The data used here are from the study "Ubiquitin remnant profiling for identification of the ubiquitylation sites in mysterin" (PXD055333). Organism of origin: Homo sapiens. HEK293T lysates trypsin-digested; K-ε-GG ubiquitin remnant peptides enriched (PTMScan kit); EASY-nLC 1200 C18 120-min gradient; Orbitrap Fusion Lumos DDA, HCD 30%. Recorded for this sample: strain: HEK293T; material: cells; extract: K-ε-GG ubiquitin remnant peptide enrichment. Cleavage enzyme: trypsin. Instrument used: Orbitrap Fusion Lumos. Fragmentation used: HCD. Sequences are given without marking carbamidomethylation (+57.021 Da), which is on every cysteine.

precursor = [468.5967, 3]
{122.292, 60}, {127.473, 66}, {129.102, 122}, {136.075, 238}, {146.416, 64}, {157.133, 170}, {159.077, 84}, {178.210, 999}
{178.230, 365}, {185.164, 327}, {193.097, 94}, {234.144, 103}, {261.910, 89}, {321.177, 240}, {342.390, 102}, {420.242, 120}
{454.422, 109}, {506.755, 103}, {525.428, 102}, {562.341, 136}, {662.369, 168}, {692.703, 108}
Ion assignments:
  129.10 y1-18
  185.16 a2
  234.14 y2
  321.18 y3
  420.24 y4
  662.37 y6
Interpretation: VLADTK[+114.0429]ELVSSK
Assignment confidence: probable, 90%
PTMs: a diglycine remnant of ubiquitin on K6 | Precursor error: +1.1 ppm | Share of listed intensity explained: 27% | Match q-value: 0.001 | Protein's organism: Homo sapiens | Precursor neutral mass: 1402.768 Da | Residues the ladder does not order: V1-K6, E7-L8, S11-K12